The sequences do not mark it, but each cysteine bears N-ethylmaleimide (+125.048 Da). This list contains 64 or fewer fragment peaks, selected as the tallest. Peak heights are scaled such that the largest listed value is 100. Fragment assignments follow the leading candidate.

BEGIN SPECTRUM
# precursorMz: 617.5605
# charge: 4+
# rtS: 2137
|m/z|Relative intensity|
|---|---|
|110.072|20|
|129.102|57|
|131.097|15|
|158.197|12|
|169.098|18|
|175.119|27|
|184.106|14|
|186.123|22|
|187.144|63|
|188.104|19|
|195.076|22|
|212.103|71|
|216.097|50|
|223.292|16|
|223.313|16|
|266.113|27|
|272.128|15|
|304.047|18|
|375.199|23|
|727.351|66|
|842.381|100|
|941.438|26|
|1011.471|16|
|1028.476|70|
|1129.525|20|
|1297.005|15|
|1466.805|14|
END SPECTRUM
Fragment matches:
175.119 y1 +R
375.199 y3 +AE
188.104 y3++
727.351 y6 +TNH
842.381 y7 +D
941.438 y8 +V
1028.476 y9 +S
1129.525 y10 +T
212.103 b2 +NP
195.076 b2-NH3
266.113 b3-NH3
184.106 a2
169.098 internal-PA
216.097 internal-NT
110.072 imm. H
Proposed peptide: NPAADKVNVTINTTSVDTNHAER (strong)
Chemical formula: C101H167N33O39
Theoretical neutral mass: 2466.2099 Da
Cleavages seen: 8 of 22
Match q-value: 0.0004
Observed mass: 2466.213 Da

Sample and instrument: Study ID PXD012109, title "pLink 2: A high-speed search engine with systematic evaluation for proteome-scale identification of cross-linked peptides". Sample species: Escherichia coli. Sample conditions: material: periplasmic proteins; medium: M9 medium; mixed: unlabeled and 15N-labeled cells; fraction: 7. Cleavage enzyme: trypsin. Run on Q Exactive, fragmented with HCD.